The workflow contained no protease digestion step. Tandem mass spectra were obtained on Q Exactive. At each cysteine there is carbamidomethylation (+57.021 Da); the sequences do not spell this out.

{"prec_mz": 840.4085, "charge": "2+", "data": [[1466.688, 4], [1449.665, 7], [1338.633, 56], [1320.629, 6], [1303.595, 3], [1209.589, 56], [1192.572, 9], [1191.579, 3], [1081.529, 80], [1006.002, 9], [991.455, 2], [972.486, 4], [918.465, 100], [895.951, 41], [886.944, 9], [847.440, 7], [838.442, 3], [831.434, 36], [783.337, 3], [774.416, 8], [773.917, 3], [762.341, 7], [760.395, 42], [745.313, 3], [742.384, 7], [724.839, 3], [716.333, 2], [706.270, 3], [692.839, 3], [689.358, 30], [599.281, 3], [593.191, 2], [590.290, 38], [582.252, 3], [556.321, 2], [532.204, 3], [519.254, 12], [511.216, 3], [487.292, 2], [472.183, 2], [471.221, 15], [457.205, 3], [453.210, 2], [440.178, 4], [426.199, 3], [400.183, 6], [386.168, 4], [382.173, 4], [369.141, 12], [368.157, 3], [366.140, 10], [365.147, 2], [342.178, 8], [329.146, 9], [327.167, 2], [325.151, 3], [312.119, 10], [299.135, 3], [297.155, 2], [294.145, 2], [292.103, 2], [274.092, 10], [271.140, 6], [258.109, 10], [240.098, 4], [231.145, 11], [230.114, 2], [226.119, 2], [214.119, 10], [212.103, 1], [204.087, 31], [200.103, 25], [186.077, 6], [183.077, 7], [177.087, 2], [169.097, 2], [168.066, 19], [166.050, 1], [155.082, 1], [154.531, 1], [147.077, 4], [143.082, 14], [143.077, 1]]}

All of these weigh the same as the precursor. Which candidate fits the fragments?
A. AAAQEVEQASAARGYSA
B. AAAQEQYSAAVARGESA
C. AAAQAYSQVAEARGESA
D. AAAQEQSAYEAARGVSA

Candidate B, AAAQEQYSAAVARGESA. Ion matches (b and y): 8 for A, 18 for B, 8 for C and 11 for D.

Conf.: probable
Assignments: y2 (177.087), y5 (519.254), y6 (590.290), y7 (689.358), y8 (760.395), y9 (831.434), y10 (918.465), y11 (1081.529), y12 (1209.589), y13 (1338.633), y14 (1466.688), b2 (143.082), b3 (214.119), b4 (342.178), b5 (471.221), b6 (599.281), b7 (762.341), b10 (991.455), y8-H2O (742.384), y12-H2O (1191.579), y12-NH3 (1192.572), y13-H2O (1320.629), y14-NH3 (1449.665), y14-H2O²⁺ (724.839), b4-NH3 (325.151), b5-H2O (453.210), b6-NH3 (582.252), b7-NH3 (745.313), int AQ (200.103), int SAA-H2O (212.103), int SAA (230.114), int QE-H2O (240.098), int QE (258.109), int AAQ (271.140), int AQE (329.146), int QEQ-H2O (368.157), int QEQ (386.168), int AAQE (400.183), int AQEQ (457.205)